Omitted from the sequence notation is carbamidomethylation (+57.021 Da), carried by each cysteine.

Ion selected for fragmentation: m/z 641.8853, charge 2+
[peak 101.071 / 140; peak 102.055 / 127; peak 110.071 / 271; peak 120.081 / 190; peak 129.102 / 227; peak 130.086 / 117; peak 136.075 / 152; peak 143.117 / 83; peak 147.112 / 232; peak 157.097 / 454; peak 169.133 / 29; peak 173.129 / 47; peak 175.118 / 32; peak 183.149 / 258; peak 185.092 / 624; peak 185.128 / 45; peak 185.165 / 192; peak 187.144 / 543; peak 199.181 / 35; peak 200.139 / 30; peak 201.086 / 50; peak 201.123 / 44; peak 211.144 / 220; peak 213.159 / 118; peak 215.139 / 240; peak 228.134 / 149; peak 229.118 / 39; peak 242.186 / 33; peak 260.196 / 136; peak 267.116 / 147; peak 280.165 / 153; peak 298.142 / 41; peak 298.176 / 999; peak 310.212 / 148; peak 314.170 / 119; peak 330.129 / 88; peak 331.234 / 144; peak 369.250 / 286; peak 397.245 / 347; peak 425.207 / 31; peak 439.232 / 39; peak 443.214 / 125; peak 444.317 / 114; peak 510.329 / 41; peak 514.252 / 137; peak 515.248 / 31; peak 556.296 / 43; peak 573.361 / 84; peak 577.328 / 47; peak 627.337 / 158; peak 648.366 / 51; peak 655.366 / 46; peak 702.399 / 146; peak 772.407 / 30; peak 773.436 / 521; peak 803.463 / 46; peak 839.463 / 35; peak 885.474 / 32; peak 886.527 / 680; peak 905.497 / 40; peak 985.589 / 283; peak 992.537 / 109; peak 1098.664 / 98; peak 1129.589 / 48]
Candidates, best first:
1. SPLVIAEELALK (99%)
Chemical formula: C59H103N13O18 | Calculated monoisotopic mass: 1281.7544 Da | Matched intensity: 70% | Cleavages seen: 10 of 11 | Neutral mass: 1281.756 Da
Annotated peaks:
[peak 101.071 / 140 ?; peak 102.055 / 127 imm E; peak 110.071 / 271 ?; peak 120.081 / 190 ?; peak 129.102 / 227 y1-H2O; peak 130.086 / 117 y1-NH3; peak 136.075 / 152 ?; peak 143.117 / 83 ?; peak 147.112 / 232 y1; peak 157.097 / 454 a2; peak 169.133 / 29 ?; peak 173.129 / 47 ?; peak 175.118 / 32 ?; peak 183.149 / 258 int(PL-CO); peak 185.092 / 624 b2; peak 185.128 / 45 int(IA); peak 185.165 / 192 int(LV-CO); peak 187.144 / 543 ?; peak 199.181 / 35 ?; peak 200.139 / 30 ?; peak 201.086 / 50 int(AE); peak 201.123 / 44 ?; peak 211.144 / 220 int(PL); peak 213.159 / 118 int(LV); peak 215.139 / 240 ?; peak 228.134 / 149 ?; peak 229.118 / 39 ?; peak 242.186 / 33 y2-H2O; peak 260.196 / 136 y2; peak 267.116 / 147 ?; peak 280.165 / 153 b3-H2O; peak 298.142 / 41 ?; peak 298.176 / 999 b3; peak 310.212 / 148 int(PLV); peak 314.170 / 119 int(IAE); peak 330.129 / 88 int(AEE); peak 331.234 / 144 y3; peak 369.250 / 286 a4; peak 397.245 / 347 b4; peak 425.207 / 31 ?; peak 439.232 / 39 ?; peak 443.214 / 125 int(IAEE); peak 444.317 / 114 y4; peak 510.329 / 41 b5; peak 514.252 / 137 ?; peak 515.248 / 31 ?; peak 556.296 / 43 ?; peak 573.361 / 84 y5; peak 577.328 / 47 ?; peak 627.337 / 158 ?; peak 648.366 / 51 ?; peak 655.366 / 46 ?; peak 702.399 / 146 y6; peak 772.407 / 30 ?; peak 773.436 / 521 y7; peak 803.463 / 46 ?; peak 839.463 / 35 ?; peak 885.474 / 32 ?; peak 886.527 / 680 y8; peak 905.497 / 40 ?; peak 985.589 / 283 y9; peak 992.537 / 109 ?; peak 1098.664 / 98 y10; peak 1129.589 / 48 ?]
Apparently also in the isolation window: TLLNLLQHSSGIATLTSR (3+, m/z 642.37): y1 175.118, b2 215.139, y5 577.328, y6 648.366, y9 905.497, y10 992.537, y11 1129.589

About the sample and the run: Conditions of this sample: organism: Helicobacter pylori. The protein sample was treated with trypsin for digestion.